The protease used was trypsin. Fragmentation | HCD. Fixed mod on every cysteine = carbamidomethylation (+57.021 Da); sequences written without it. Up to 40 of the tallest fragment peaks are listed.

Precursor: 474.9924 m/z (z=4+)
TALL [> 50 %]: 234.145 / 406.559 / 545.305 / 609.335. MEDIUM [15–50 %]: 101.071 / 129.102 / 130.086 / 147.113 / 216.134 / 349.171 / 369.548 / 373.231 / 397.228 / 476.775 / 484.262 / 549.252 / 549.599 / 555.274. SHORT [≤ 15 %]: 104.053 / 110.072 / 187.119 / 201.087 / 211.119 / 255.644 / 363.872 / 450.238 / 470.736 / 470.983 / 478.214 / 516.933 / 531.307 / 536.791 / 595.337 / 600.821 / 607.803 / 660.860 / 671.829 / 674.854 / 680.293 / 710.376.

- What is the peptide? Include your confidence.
  ARQQAQIRHQMAEDSK [confident]

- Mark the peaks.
  147.113 -> y1 +K; 234.145 -> y2 +S; 349.171 -> y3 +D; 478.214 -> y4 +E; 549.252 -> y5 +A; 680.293 -> y6 +M; 607.803 -> y10++; 671.829 -> y11++ +Q; 484.262 -> b4; 476.775 -> b8++; 545.305 -> b9++ +H; 363.872 -> b9+++; 609.335 -> b10++ +Q; 406.559 -> b10+++; 674.854 -> b11++ +M; 450.238 -> b11+++; 710.376 -> b12++ +A; 516.933 -> b13+++ +E; 555.274 -> b14+++ +D; 129.102 -> y1-H2O; 130.086 -> y1-NH3; 216.134 -> y2-H2O; 211.119 -> b2-NH3; 536.791 -> b9-NH3++; 600.821 -> b10-NH3++; 470.736 -> precursor-NH3++++; 201.087 -> int AE; 101.071 -> Imm-Q; 104.053 -> Imm-M; 110.072 -> Imm-H; 470.983 -> precursor-NH3++++ iso1

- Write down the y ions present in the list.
  y1, y2, y3, y4, y5, y6, y10 and y11.

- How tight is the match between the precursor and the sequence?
  Calculated m/z: 474.9919; error: +1.1 ppm.

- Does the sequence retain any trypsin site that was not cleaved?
  Uncut after R2 and R8; total 2.

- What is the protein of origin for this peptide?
  Formin-binding protein 1 (FNBP1, Q96RU3), residues 172 to 187.